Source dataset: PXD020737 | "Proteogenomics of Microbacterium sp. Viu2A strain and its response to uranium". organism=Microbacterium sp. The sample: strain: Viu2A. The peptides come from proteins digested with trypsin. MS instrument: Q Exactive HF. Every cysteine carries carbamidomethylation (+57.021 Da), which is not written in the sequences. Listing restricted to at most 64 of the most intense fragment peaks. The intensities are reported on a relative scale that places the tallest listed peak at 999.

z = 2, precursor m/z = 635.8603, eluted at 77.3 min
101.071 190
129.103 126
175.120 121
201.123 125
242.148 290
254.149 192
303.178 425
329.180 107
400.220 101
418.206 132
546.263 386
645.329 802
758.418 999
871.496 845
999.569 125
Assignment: ASLQLLVQDAGR
Est. probability: 99%
Theoretical neutral mass: 1269.7041 Da
Precursor mass error: +1.5 ppm
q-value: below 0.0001
Measured neutral mass: 1269.706 Da
Residues the ladder does not order: A1-L3, A10-G11
Matched peaks: y7+ (758.418); y8+ (871.496); y6+ (645.329); y3+ (303.178); y5+ (546.263); LQ internal (242.148); b3-H2O+ (254.149); immonium Q (101.071); y4+ (418.206); y9+ (999.569); SL internal (201.123); y1+ (175.120); SLQ internal (329.180); b4+ (400.220)